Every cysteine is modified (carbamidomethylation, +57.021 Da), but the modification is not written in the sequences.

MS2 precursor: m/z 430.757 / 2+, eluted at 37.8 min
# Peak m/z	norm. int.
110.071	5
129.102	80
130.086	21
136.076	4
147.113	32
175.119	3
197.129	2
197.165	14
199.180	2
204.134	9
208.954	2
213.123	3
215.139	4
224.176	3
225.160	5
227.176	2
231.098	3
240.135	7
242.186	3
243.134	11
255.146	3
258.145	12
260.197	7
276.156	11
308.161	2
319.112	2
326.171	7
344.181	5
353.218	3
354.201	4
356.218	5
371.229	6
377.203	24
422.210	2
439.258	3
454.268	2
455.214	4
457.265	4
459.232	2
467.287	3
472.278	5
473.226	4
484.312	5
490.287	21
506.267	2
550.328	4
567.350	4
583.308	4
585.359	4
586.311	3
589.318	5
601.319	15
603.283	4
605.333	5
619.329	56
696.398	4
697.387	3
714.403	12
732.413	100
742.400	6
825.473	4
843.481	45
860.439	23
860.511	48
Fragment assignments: 147.113 y1 +K, 276.156 y2 +E, 377.203 y3 +T, 490.287 y4 +L, 619.329 y5 +E, 732.413 y6 +L, 242.186 b2 +KL, 371.229 b3 +E, 484.312 b4 +L, 585.359 b5 +T, 714.403 b6 +E, 129.102 y1-18, 130.086 y1-17, 258.145 y2-18, 472.278 y4-18, 601.319 y5-18, 224.176 b2-18, 225.160 b2-17, 353.218 b3-18, 354.201 b3-17, 467.287 b4-17, 567.350 b5-18, 696.398 b6-18, 860.511 precursor, 197.129 internal LT-18, 215.139 internal LT, 231.098 internal TE, 243.134 internal LE, 326.171 internal ELT-18, 344.181 internal ELT, 356.218 internal LEL, 457.265 internal LELT, 473.226 internal ELTE
Sequence: KLELTEK
Conf.: near certain, 99%
Other possibilities: nothing close
Mods: none | Formula: C38H69N9O13 | Calculated monoisotopic mass: 859.5015 Da | Cleavages seen: 6 of 6 | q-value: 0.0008 | Cleavage: one end was not made by the enzyme

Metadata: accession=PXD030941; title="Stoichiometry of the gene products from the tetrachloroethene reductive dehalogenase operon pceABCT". Cleaved with trypsin. Analysis was carried out on Orbitrap Exploris 480.